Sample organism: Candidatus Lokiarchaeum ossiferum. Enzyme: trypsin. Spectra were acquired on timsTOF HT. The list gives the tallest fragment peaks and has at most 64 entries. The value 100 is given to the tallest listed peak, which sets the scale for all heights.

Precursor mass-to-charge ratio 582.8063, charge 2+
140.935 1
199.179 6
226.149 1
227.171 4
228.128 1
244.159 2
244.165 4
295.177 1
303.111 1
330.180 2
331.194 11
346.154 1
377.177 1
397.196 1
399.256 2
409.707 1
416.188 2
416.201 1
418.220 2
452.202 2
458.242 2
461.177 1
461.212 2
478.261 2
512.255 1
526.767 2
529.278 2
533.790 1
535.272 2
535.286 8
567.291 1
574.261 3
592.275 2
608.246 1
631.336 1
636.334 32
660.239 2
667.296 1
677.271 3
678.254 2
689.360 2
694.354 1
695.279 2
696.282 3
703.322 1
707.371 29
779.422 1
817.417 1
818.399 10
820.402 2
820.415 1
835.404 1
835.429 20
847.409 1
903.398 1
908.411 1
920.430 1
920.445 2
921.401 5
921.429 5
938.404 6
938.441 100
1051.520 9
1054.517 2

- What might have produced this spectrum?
  1) LICQATGFSPK [0.99]

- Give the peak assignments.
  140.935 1 none
199.179 6 a(2)+
226.149 1 none
227.171 4 none
228.128 1 none
244.159 2 none
244.165 4 y(2)+
295.177 1 none
303.111 1 internal CQA
330.180 2 b(3)+
331.194 11 y(3)+
346.154 1 none
377.177 1 none
397.196 1 none
399.256 2 none
409.707 1 y(8)-NH3++
416.188 2 none
416.201 1 none
418.220 2 y(8)++
452.202 2 none
458.242 2 b(4)+
461.177 1 none
461.212 2 y(9)-NH3++
478.261 2 y(4)+
512.255 1 b(5)-NH3+
526.767 2 none
529.278 2 b(5)+
533.790 1 none
535.272 2 none
535.286 8 y(5)+
567.291 1 none
574.261 3 none
592.275 2 none
608.246 1 none
631.336 1 none
636.334 32 y(6)+
660.239 2 none
667.296 1 none
677.271 3 none
678.254 2 none
689.360 2 y(7)-H2O+
694.354 1 none
695.279 2 none
696.282 3 none
703.322 1 none
707.371 29 y(7)+
779.422 1 none
817.417 1 y(8)-H2O+
818.399 10 y(8)-NH3+
820.402 2 none
820.415 1 none
835.404 1 none
835.429 20 y(8)+
847.409 1 none
903.398 1 none
908.411 1 none
920.430 1 y(9)-H2O+
920.445 2 none
921.401 5 none
921.429 5 none
938.404 6 none
938.441 100 y(9)+
1051.520 9 y(10)+
1054.517 2 none

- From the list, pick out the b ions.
  b3, b4 and b5.